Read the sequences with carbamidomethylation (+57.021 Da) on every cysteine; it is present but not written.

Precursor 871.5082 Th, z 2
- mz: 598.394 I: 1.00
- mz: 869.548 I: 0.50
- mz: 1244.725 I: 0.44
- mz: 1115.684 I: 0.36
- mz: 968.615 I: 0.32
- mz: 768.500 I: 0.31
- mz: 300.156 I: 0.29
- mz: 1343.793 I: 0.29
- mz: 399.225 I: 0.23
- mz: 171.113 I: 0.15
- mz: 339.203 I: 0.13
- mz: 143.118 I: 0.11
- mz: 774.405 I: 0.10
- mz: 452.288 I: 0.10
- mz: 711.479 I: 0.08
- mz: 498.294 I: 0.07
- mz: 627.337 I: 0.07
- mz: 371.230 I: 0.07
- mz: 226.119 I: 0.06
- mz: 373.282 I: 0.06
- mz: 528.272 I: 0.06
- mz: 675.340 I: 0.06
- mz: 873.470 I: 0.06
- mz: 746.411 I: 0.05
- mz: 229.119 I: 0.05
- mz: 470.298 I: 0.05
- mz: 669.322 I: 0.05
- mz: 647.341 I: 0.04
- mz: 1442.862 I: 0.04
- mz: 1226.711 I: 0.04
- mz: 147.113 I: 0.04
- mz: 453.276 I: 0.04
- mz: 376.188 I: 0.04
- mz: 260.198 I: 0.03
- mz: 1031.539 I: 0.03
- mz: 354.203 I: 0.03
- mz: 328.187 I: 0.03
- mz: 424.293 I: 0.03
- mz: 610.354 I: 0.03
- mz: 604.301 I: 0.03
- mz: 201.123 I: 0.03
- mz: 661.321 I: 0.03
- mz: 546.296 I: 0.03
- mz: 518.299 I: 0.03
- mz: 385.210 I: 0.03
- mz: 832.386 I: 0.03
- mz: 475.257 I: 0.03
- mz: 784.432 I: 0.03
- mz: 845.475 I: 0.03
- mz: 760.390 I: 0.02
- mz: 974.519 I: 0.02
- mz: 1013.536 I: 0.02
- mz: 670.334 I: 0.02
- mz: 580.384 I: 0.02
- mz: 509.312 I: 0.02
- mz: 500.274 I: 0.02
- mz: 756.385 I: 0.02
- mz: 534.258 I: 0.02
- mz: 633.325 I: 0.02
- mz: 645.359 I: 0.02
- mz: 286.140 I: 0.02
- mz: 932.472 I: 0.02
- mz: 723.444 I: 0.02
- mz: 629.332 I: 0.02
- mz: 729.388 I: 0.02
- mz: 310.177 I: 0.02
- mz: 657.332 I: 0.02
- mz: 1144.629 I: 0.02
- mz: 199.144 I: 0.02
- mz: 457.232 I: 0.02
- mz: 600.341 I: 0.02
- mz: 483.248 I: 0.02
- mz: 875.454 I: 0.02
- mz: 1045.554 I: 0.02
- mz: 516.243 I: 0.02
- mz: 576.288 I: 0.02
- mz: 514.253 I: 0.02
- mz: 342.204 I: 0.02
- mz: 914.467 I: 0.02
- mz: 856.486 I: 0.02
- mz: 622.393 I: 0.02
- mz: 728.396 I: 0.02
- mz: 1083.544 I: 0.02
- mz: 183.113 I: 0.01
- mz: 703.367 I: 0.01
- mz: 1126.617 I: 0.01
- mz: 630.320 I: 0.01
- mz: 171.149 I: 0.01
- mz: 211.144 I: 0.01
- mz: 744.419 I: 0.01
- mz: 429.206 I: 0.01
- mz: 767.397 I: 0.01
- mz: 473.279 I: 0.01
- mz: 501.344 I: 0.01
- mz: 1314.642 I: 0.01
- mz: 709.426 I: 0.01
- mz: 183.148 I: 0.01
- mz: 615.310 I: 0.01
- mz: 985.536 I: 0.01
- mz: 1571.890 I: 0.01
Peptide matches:
* GIEVVEFVTGIPQLLK (confidence 0.99)
Mods: none; Monoisotopic mass: 1741.0026 Da; Error: -0.4 ppm; Backbone bonds with an ion: 14 of 15; Protein match: methylmalonate-semialdehyde dehydrogenase (CoA acylating) (bauC, A0A0D8FXH6); Species: Ferrimicrobium acidiphilum; Precursor neutral mass: 1741.002 Da; Residues whose order the peaks leave open: G1-I2
Fragment matches: {"598.394": "y5", "869.548": "y8", "1244.725": "y11", "1115.684": "y10", "968.615": "y9", "768.500": "y7", "300.156": "b3", "1343.793": "y12", "399.225": "b4", "171.113": "b2", "339.203": "int(IPQ)", "143.118": "a2", "774.405": "b7", "452.288": "int(IPQL)", "711.479": "y6", "498.294": "b5", "627.337": "b6", "371.230": "a4", "226.119": "int(PQ)", "373.282": "y3", "873.470": "b8", "746.411": "a7", "229.119": "int(EV)", "470.298": "a5", "1442.862": "y13", "1226.711": "y11-H2O", "147.113": "y1", "376.188": "int(VEF)", "260.198": "y2", "1031.539": "b10", "328.187": "int(EVV)", "201.123": "int(VT)", "475.257": "int(VVEF)", "845.475": "a8", "974.519": "b9", "1013.536": "b10-H2O", "310.177": "int(EVV-H2O)", "1144.629": "b11", "199.144": "int(VV)", "457.232": "int(EVVE)", "342.204": "int(IEV)", "183.113": "int(VT-H2O)", "1126.617": "b11-H2O", "171.149": "int(VV-CO)", "211.144": "int(IP)", "501.344": "y4", "183.148": "int(IP-CO)"}

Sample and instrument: The origin of the sample is Ferrimicrobium acidiphilum DSM 19497. Conditions of this sample: strain: DSM 19497; material: cells. The peptides result from digestion with trypsin. Instrument used: Orbitrap Fusion. Fragmentation used: HCD.